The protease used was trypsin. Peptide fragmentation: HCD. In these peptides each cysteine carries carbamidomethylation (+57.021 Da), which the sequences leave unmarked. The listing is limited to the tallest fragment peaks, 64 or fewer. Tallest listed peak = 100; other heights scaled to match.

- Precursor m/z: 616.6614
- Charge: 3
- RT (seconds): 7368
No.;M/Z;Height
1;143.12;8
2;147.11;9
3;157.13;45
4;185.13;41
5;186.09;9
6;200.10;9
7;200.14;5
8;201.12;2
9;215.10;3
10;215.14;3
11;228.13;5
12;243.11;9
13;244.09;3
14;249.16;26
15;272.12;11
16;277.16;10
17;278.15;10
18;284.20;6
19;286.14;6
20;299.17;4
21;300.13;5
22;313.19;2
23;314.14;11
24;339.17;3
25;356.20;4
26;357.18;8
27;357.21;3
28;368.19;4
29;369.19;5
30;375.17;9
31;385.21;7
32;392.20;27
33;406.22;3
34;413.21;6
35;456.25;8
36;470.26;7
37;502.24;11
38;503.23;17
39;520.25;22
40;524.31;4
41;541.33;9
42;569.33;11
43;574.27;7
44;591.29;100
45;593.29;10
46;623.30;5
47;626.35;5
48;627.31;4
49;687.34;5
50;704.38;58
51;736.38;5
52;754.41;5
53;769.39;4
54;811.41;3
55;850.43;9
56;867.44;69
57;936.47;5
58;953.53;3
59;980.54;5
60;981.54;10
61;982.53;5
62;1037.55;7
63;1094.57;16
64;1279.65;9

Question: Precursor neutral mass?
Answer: 1846.962 Da, found by subtracting 1.00728 from the m/z and multiplying the difference by 3.

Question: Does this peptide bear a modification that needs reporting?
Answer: Modifications to report: none.

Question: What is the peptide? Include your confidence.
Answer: {"ALVDGIGQGGIYLAQNMK": "99%"}

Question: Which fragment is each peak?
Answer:
m/z 147.11: y1
m/z 278.15: y2
m/z 392.20: y3
m/z 520.25: y4
m/z 591.29: y5
m/z 704.38: y6
m/z 867.44: y7
m/z 1037.55: y9
m/z 1094.57: y10
m/z 1279.65: y12
m/z 185.13: b2
m/z 284.20: b3
m/z 456.25: b5
m/z 569.33: b6
m/z 626.35: b7
m/z 754.41: b8
m/z 981.54: b11
m/z 375.17: y3-NH3
m/z 502.24: y4-H2O
m/z 503.23: y4-NH3
m/z 574.27: y5-NH3
m/z 687.34: y6-NH3
m/z 157.13: a2
m/z 541.33: a6
m/z 186.09: GQ internal
m/z 200.10: AQ internal
m/z 215.10: VD internal
m/z 228.13: GIG internal
m/z 243.11: QN internal
m/z 249.16: IY-CO internal
m/z 272.12: VDG internal
m/z 277.16: IY internal
m/z 286.14: DGI internal
m/z 299.17: IGQ internal
m/z 300.13: GQGG internal
m/z 313.19: LAQ internal
m/z 314.14: AQN internal
m/z 356.20: GIGQ internal